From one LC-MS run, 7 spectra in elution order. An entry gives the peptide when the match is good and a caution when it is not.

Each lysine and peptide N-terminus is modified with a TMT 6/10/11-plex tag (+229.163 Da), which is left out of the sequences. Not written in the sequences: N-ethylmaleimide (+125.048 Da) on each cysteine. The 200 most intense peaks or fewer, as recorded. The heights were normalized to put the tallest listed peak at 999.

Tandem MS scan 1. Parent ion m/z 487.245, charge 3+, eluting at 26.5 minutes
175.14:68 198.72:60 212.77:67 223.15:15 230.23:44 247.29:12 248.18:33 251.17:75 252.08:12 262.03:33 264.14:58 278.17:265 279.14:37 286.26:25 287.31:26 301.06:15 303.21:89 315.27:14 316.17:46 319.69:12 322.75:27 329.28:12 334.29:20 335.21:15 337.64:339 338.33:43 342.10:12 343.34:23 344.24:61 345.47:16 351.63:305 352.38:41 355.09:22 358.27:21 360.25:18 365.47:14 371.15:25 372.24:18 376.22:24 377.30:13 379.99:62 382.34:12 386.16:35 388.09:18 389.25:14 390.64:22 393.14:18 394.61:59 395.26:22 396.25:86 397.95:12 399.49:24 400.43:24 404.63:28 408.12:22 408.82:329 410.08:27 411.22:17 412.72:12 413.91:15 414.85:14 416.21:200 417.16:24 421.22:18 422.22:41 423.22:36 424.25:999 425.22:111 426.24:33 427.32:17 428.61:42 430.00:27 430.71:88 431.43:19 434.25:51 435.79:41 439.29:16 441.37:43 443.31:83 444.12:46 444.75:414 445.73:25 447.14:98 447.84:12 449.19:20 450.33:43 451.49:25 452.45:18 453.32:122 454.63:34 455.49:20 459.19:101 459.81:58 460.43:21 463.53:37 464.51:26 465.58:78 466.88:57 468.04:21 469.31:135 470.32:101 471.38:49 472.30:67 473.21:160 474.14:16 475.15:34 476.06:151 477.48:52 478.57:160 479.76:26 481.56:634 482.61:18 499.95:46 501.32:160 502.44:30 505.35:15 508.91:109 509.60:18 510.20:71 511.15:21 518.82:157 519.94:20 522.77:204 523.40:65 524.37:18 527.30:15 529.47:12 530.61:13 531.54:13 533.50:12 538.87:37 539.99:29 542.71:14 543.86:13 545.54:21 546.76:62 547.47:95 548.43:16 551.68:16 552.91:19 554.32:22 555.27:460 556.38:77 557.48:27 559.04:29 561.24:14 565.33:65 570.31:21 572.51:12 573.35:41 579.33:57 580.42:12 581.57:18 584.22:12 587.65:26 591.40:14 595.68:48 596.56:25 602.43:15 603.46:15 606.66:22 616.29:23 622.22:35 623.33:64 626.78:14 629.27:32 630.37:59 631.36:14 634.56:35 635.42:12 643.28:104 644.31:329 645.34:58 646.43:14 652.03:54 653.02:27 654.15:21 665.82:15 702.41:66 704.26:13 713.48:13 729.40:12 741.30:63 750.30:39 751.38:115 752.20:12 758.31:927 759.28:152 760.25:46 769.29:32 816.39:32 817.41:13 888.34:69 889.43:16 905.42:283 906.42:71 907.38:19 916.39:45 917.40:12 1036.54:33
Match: GHMFNCIQR, 0.99
Calculated monoisotopic mass: 1458.7063 Da; Bonds covered: 7 of 8; Observed mass: 1458.713 Da
Annotated peaks: 424.25 b2, 758.31 y5, 481.56 prec-H2O+++, 555.27 b3, 644.31 y4, 408.82 b5++, 351.63 b4++, 905.42 y6, 278.17 b3++, 522.77 b6++, 416.21 y3, 518.82 y7++, 759.28 y5 M+1, 453.32 y6++, 425.22 b2 M+1, 643.28 b8++, 303.21 y2, 396.25 a2, 556.38 b3 M+1, 906.42 y6 M+1, 175.14 y1, 702.41 b4, 645.34 y4 M+1, 1036.54 y7, 816.39 b5, 417.16 y3 M+1, 817.41 b5 M+1

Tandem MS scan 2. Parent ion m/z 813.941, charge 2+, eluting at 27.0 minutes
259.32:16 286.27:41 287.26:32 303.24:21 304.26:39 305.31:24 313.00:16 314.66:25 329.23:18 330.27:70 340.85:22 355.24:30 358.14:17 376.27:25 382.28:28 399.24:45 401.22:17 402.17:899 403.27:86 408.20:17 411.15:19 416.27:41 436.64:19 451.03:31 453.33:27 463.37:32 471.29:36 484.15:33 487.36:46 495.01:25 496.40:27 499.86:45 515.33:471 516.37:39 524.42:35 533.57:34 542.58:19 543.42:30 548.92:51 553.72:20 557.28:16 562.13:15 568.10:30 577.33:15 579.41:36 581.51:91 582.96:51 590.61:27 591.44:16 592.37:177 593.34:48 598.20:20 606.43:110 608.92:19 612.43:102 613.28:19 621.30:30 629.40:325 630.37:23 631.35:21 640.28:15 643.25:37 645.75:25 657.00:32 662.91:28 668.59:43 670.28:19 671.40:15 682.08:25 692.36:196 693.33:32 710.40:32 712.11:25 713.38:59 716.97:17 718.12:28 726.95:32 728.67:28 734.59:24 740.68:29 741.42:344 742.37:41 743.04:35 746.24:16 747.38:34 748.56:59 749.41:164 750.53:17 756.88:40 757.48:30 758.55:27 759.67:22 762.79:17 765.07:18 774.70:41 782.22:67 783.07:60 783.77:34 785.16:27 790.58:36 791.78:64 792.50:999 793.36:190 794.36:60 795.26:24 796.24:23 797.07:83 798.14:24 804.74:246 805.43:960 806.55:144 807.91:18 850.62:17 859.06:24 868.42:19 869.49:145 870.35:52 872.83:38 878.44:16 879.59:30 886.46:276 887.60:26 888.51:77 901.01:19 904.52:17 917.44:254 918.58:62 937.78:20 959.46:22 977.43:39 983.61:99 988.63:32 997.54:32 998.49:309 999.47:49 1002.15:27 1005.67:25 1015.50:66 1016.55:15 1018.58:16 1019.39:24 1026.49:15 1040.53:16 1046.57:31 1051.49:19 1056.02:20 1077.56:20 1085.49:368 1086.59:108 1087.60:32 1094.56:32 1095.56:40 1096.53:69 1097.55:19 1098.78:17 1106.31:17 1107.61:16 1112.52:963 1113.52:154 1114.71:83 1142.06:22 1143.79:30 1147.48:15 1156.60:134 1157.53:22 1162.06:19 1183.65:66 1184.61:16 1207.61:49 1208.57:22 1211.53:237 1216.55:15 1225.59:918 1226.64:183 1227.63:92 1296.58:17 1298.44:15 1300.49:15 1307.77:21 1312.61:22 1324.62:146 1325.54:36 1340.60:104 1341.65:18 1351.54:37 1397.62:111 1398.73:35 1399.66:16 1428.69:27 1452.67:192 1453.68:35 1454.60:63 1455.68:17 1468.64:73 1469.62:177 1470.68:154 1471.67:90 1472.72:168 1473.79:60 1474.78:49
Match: GDLPEQENVLQR, 0.99
Calculated monoisotopic mass: 1625.8576 Da; Bonds covered: 10 of 11; Observed mass: 1625.867 Da
Annotated peaks: 1112.52 y9, 1225.59 y10, 402.17 b2, 515.33 y4 or b3, 741.42 b5, 629.40 y5, 998.49 b7, 886.46 y7, 804.74 prec-H2O++, 1211.53 b9, 1452.67 b11, 1226.64 y10 M+1, 1113.52 y9 M+1, 1324.62 b10, 869.49 b6, 1340.60 y11, 612.43 b4, 403.27 b2 M+1, 1015.50 y8, 713.38 a5, 870.35 b6 M+1, 1207.61 y10-H2O, 999.47 b7 M+1, 487.36 a3, 399.24 y3-NH3, 416.27 y3, 742.37 b5 M+1, 1325.54 b10 M+1, 1453.68 b11 M+1, 997.54 y8-H2O, 887.60 y7 M+1, 630.37 y5 M+1, 303.24 y2, 613.28 b4 M+1, 1341.65 y11 M+1, 1016.55 y8 M+1

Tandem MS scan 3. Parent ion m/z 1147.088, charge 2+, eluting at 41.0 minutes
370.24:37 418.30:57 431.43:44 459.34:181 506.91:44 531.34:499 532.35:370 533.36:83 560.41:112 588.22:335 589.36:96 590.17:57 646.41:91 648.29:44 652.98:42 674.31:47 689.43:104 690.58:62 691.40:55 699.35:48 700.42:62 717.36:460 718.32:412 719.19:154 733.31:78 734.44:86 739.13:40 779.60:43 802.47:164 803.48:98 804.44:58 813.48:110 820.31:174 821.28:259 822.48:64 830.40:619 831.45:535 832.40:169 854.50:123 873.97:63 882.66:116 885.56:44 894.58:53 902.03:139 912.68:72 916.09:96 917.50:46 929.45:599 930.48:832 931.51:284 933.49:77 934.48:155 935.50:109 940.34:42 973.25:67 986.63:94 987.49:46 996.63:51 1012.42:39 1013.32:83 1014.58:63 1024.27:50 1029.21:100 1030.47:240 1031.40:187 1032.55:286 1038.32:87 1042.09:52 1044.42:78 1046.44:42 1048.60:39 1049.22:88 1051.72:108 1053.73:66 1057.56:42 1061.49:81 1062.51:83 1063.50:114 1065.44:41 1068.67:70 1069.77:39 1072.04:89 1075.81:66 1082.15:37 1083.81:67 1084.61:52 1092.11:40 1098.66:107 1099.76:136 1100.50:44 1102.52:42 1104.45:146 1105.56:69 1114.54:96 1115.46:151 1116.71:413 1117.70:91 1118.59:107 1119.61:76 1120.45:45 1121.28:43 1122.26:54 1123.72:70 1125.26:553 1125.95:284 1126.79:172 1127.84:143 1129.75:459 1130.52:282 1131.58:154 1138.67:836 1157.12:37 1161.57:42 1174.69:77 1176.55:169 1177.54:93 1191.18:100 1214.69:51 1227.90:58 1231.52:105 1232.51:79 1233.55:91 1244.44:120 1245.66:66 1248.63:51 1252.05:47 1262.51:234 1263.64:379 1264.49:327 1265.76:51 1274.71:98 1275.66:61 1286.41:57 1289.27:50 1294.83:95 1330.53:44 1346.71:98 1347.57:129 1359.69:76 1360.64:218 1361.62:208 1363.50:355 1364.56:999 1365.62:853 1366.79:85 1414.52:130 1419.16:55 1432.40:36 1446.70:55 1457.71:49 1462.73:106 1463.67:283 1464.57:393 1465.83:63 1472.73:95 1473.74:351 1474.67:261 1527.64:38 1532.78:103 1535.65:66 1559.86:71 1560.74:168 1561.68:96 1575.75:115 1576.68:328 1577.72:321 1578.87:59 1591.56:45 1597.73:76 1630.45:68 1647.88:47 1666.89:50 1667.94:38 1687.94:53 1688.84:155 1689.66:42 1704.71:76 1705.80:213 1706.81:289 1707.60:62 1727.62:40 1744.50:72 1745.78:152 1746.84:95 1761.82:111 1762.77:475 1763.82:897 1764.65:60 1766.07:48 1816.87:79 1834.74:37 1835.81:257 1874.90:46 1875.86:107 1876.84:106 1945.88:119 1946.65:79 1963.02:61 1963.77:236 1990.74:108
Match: TQEELVTSNQ(deam)LSSDLNER, 0.75 or TQEELVTSN(deam)QLSSDLNER, 0.15
Observed mass: 2292.161 Da
Annotated peaks under the best match: 1364.56 y12, 1365.62 y12 M+1, 830.40 b5, 929.45 b6, 531.34 y4, 1762.77 b14, 717.36 b4, 1263.64 y11, 1473.74 b11, 588.22 b3, 1576.68 y14, 1264.49 y11 M+1, 1577.72 y14 M+1, 1463.67 y13, 1474.67 b11 M+1, 1030.47 b7, 1360.64 b10, 1705.80 y15, 1361.62 b10 M+1, 1031.40 b7 M+1, 459.34 b2, 820.31 y7, 1176.55 y10, 1560.74 b12, 802.47 a5, 1745.78 b14-NH3, 1347.57 y12-NH3, 1945.88 y17-NH3, 1875.86 b15, 1876.84 b15 M+1, 1231.52 b9, 1532.78 a12, 589.36 b3 M+1, 1561.68 b12 M+1, 1746.84 b14-NH3 M+1, 1177.54 y10 M+1, 646.41 y5, 1062.51 y9, 1816.87 y16-H2O, 1232.51 b9 M+1, 733.31 y6, 1044.42 y9-H2O, 933.49 y8, 700.42 b4-NH3, 418.30 y3, 1446.70 y13-NH3, 699.35 b4-H2O, 1647.88 b13, 1100.50 b8-NH3, 1012.42 b7-H2O, 1834.74 y16

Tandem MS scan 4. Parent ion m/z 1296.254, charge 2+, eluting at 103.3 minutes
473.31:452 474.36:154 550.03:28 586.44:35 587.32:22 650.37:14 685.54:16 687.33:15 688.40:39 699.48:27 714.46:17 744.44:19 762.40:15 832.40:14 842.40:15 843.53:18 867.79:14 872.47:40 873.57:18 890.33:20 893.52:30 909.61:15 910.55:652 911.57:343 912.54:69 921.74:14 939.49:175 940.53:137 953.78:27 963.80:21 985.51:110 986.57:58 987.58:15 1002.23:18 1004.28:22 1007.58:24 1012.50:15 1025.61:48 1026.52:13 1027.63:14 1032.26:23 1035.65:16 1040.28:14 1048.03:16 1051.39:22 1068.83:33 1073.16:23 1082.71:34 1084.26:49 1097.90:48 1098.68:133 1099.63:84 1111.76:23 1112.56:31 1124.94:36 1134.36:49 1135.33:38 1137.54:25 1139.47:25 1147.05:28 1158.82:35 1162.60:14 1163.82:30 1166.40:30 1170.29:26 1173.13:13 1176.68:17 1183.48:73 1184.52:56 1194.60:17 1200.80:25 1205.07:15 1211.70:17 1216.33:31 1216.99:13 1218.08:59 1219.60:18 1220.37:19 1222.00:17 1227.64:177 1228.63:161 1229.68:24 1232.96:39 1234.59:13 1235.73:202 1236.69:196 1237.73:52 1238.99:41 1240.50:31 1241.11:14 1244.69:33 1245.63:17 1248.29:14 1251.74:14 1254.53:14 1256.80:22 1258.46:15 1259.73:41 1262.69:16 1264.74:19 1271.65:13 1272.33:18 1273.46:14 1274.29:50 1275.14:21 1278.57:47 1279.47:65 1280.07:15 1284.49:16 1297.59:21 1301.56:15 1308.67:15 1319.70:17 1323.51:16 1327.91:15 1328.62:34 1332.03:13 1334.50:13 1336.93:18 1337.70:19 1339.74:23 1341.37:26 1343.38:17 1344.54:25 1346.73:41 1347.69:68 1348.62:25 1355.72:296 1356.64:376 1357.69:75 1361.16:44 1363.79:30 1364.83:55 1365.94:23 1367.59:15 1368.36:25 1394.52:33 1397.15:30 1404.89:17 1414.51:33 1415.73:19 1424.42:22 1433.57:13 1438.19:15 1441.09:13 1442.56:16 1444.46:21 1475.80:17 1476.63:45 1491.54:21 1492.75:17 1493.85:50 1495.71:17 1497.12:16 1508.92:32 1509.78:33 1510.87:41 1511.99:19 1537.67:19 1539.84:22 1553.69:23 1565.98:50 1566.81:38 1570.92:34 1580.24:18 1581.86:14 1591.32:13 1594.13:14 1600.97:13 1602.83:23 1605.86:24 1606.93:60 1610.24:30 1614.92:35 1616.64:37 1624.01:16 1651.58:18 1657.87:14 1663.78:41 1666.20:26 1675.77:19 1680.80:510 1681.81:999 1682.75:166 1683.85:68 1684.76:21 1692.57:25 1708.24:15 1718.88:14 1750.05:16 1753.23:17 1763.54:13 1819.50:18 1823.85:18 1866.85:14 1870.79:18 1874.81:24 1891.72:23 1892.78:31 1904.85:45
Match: ITNEGQILEQ(deam)PLDPNLIPK, 0.65 or ITNEGQILEQPLDPNLIPK via the M+1 peak, 0.20 or none of these, 0.15
A deamidated peptide is hard to tell from a heavier isotope of the unmodified one.
Observed mass: 2590.493 Da
Annotated peaks under the best match: 1681.81 b13, 910.55 y6, 473.31 y2, 1356.64 b10, 911.57 y6 M+1, 1235.73 y9, 1236.69 y9 M+1, 1227.64 b9, 1682.75 b13 M+1, 1228.63 b9 M+1, 474.36 y2 M+1, 1098.68 b8, 985.51 b7, 1099.63 b8 M+1, 1357.69 b10 M+1, 1606.93 y12, 986.57 b7 M+1, 1364.83 y10, 1493.85 y11, 1025.61 y7, 1346.73 y10-H2O, 1663.78 b13-H2O, 872.47 b6, 586.44 y3, 893.52 y6-NH3, 699.48 y4, 1007.58 y7-H2O, 1365.94 y10 M+1, 1339.74 b10-NH3, 873.57 b6 M+1, 1026.52 y7 M+1

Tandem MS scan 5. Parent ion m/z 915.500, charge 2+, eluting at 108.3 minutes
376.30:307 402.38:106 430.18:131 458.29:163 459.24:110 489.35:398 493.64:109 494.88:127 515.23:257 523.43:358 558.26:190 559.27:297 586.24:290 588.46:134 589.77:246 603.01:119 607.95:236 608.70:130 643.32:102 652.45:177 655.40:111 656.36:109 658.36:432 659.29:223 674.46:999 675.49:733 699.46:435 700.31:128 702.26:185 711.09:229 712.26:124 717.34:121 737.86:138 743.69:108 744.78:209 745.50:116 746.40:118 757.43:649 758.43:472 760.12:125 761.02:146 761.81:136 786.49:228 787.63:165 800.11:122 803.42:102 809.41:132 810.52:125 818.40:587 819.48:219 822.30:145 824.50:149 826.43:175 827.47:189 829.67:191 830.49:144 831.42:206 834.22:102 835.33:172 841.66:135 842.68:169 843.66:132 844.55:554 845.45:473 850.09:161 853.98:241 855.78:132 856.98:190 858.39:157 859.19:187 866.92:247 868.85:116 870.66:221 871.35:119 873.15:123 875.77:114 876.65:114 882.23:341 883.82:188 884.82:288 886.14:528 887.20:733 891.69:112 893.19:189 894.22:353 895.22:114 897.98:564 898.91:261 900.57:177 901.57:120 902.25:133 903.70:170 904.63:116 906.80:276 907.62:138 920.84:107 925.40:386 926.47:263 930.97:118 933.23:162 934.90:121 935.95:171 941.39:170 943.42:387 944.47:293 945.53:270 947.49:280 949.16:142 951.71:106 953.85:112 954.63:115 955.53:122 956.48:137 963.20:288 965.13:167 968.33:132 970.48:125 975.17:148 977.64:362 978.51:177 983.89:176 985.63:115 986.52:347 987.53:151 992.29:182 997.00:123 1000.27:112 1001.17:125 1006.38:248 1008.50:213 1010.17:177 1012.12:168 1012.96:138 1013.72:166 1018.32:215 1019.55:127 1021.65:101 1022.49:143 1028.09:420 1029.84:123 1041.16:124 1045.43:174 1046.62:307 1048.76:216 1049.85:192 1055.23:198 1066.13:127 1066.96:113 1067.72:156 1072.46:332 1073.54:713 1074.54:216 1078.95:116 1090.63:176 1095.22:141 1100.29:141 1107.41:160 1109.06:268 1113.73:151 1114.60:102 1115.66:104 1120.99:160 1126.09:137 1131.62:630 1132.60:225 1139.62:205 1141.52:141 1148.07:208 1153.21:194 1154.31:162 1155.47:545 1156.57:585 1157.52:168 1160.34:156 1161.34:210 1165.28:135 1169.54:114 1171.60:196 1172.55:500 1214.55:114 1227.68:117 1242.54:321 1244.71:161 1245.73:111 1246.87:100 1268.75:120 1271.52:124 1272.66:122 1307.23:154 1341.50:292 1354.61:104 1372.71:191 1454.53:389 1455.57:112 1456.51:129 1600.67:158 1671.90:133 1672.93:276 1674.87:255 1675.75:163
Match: CTVVSVPDSLLWR via the M+1 peak, 0.99
Calculated monoisotopic mass: 1827.9756 Da; Bonds covered: 8 of 12; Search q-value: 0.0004; Observed mass: 1828.985 Da (M+1 peak)
Annotated peaks: 674.46 y5, 757.43 b4, 844.55 b5, 1155.47 b8, 658.36 b3, 943.42 b6, 1072.46 y9, 1242.54 b9, 559.27 b2, 944.47 b6 M+1, 659.29 b3 M+1, 1171.60 y10, 826.43 b5-H2O, 458.29 b1, 430.18 a1, 985.63 y8

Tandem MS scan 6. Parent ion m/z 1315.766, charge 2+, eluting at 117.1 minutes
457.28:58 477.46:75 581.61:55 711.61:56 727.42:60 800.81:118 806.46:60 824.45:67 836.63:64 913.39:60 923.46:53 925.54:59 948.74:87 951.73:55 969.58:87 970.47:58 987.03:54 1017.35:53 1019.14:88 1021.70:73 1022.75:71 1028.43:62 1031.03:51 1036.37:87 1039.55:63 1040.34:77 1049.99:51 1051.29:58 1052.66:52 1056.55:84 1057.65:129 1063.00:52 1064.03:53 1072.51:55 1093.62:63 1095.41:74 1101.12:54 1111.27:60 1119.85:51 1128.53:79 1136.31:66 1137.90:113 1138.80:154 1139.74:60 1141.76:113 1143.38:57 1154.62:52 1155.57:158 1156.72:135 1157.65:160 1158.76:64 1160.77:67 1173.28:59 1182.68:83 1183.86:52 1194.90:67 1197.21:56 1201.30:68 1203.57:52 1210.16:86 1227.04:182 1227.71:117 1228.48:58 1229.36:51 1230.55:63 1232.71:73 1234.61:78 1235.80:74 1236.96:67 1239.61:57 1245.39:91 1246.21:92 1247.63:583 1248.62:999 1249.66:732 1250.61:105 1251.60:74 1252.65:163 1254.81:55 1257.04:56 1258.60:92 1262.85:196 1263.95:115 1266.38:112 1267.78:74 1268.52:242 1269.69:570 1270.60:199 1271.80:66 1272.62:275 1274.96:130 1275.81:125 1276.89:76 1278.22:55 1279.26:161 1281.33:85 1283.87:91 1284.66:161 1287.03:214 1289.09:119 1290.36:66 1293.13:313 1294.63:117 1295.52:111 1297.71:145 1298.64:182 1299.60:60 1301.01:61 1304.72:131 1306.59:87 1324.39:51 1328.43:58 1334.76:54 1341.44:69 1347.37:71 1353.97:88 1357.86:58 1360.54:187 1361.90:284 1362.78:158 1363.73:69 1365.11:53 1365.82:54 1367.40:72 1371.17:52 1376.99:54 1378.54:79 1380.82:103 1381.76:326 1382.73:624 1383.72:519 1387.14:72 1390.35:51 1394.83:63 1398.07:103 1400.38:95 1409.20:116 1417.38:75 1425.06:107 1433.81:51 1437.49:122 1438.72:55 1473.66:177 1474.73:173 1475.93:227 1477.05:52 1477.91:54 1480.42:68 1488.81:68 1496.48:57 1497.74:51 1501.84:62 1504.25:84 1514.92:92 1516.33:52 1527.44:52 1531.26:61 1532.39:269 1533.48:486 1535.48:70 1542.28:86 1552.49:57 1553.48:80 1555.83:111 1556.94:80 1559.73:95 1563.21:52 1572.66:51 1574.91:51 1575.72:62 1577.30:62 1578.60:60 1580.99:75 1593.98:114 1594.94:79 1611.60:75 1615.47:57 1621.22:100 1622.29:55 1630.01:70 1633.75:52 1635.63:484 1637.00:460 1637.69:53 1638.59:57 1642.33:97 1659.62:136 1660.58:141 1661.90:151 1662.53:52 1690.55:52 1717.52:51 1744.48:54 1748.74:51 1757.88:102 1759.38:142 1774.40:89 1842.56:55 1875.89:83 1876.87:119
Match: LNPSLSQSVILPGGLVSMETK via the M+2 peak, 0.75 or none of these, 0.25
Observed mass: 2629.517 Da (M+2 peak)
Annotated peaks: 1247.63 y10, 1381.76 b11, 1268.52 b10, 1360.54 y11, 1473.66 y12, 1474.73 y12 M+1, 1155.57 b9, 1660.58 y14 M+1, 1659.62 y14, 1156.72 b9 M+1, 969.58 b7, 1036.37 y7, 1056.55 b8, 1575.72 b14-NH3, 1028.43 a8, 457.28 b2, 970.47 b7 M+1, 923.46 y6, 1572.66 y13

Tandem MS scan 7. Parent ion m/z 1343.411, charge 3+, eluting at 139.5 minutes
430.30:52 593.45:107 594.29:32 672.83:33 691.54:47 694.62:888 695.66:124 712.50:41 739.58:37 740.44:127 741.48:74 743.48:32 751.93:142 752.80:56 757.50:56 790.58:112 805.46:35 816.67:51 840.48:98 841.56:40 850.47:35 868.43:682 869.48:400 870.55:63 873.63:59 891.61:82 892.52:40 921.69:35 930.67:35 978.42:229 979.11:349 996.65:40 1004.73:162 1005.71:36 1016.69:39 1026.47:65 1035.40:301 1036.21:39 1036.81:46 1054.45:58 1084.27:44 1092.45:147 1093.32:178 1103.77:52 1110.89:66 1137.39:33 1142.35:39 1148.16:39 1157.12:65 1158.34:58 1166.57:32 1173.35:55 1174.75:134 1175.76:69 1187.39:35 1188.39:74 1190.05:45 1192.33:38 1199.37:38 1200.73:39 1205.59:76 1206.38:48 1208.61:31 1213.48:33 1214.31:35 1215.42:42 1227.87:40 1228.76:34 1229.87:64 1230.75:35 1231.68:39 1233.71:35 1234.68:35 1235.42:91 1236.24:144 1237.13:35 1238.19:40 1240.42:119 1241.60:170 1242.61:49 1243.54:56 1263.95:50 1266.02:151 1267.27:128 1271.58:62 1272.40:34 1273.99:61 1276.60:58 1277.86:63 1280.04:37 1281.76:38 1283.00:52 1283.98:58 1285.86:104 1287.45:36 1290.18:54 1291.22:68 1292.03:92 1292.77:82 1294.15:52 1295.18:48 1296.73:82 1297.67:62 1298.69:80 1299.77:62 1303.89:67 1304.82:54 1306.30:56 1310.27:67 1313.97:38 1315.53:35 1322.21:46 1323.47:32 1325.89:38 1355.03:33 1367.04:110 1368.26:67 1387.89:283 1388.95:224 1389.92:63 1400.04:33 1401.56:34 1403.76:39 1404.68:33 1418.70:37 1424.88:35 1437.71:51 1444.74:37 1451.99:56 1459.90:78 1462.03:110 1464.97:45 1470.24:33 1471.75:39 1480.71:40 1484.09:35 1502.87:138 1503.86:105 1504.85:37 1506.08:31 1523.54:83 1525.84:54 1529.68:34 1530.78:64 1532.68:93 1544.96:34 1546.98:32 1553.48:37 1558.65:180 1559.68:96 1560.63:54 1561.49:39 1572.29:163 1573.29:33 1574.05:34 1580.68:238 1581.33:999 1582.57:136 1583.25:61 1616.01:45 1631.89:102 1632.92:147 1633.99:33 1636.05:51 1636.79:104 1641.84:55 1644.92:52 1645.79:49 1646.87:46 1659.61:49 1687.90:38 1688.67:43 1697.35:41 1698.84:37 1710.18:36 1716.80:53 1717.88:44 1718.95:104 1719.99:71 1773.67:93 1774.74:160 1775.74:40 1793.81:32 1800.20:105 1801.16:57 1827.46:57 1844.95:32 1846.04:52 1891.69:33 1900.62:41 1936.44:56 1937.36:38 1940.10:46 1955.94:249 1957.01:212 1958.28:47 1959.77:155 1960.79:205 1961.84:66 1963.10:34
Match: SIYFQPPSFYVSAQDLPNIEN(deam)GGVAVLTGKK, 0.98
Calculated monoisotopic mass: 4027.1915 Da; Bonds covered: 19 of 30; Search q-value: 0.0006; Observed mass: 4027.211 Da
Annotated peaks: 1581.33 y26++, 694.62 y10++, 868.43 b5, 869.48 b5 M+1, 1035.40 y16++, 1387.89 y10, 1955.94 y15, 978.42 y15++, 1388.95 y10 M+1, 1957.01 y15 M+1, 1960.79 b15 M+1, 1558.65 b11, 1004.73 y5, 1959.77 b15, 1092.45 y17++, 751.93 y11++, 1502.87 y11, 1174.75 y7, 740.44 b4, 790.58 y3, 1367.04 y22++, 593.45 b3, 1503.86 y11 M+1, 1800.20 y29++, 1631.89 y12, 840.48 a5, 1559.68 b11 M+1, 1532.68 y25++, 1235.42 y20++, 1296.73 b9, 891.61 y4, 741.48 b4 M+1, 1175.76 y7 M+1, 1297.67 b9 M+1, 1716.80 b13, 430.30 b2, 1103.77 y6, 1717.88 b13 M+1, 892.52 y4 M+1, 1005.71 y5 M+1, 594.29 b3 M+1, 1844.95 b14

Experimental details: This one is from Mus musculus. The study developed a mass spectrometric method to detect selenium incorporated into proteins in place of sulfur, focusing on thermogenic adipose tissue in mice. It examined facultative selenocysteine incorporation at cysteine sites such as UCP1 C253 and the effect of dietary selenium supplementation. Digestion: trypsin. Run on LTQ Orbitrap Velos, fragmented with CID. Fragment tolerance: 0.5 m/z.